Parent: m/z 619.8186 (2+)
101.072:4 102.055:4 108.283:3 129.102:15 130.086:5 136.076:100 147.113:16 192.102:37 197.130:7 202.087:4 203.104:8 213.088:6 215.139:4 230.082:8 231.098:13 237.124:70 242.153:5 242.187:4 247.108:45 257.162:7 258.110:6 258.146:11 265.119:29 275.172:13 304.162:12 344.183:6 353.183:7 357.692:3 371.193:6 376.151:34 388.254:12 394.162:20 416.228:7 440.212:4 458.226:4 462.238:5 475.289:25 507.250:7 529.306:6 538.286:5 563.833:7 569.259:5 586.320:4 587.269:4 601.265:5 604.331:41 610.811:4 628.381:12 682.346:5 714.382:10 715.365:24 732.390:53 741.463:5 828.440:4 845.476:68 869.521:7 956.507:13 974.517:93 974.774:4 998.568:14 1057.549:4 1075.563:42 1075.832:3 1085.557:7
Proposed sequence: YTELQESLQK, secure, 99%
Elemental formula: C54H87N13O20
Mass error: +2.9 ppm
Backbone bonds with an ion: 9 of 9
Neutral mass: 1237.623 Da
Order not shown by the fragments: none
Interpreted peaks:
101.072 4 immonium Q
102.055 4 immonium E
108.283 3 ?
129.102 15 y1-H2O
130.086 5 y1-NH3
136.076 100 immonium Y
147.113 16 y1
192.102 37 ?
197.130 7 ?
202.087 4 ?
203.104 8 int. TE-CO
213.088 6 int. TE-H2O
215.139 4 ?
230.082 8 ?
231.098 13 int. TE
237.124 70 a2
242.153 5 ?
242.187 4 ?
247.108 45 b2-H2O
257.162 7 y2-H2O
258.110 6 int. QE
258.146 11 y2-NH3
265.119 29 b2
275.172 13 y2
304.162 12 ?
344.183 6 int. TEL
353.183 7 int. ELQ-H2O
357.692 3 y6-H2O 2+
371.193 6 int. ELQ
376.151 34 b3-H2O
388.254 12 y3
394.162 20 b3
416.228 7 ?
440.212 4 ?
458.226 4 int. LQES
462.238 5 ?
475.289 25 y4
507.250 7 b4
529.306 6 ?
538.286 5 y9 2+
563.833 7 ?
569.259 5 ?
586.320 4 y5-H2O
587.269 4 ?
601.265 5 ?
604.331 41 y5
610.811 4 precursor-H2O 2+
628.381 12 ?
682.346 5 ?
714.382 10 y6-H2O
715.365 24 y6-NH3
732.390 53 y6
741.463 5 ?
828.440 4 y7-NH3
845.476 68 y7
869.521 7 ?
956.507 13 y8-H2O
974.517 93 y8
974.774 4 ?
998.568 14 ?
1057.549 4 y9-H2O
1075.563 42 y9
1075.832 3 ?
1085.557 7 ?
Probable second peptide in the scan: LKEQIVLPSGR (2+), giving 242.19 -> b2 | 416.23 -> y4 | 529.31 -> y5 | 628.38 -> y6 | 741.46 -> y7 | 869.52 -> y8 | 998.57 -> y9

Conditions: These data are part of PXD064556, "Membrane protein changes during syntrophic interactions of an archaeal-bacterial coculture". Organisms in this study: Nitratidesulfovibrio vulgaris str. Hildenborough and Methanococcus maripaludis S2. Sample details: treatment: monoculture; material: whole cells; medium: CCMA medium, anaerobic, 37 °C; time: stationary phase. Proteins were cut into peptides with trypsin. Mass spectrometer Orbitrap Exploris 480, fragmentation HCD.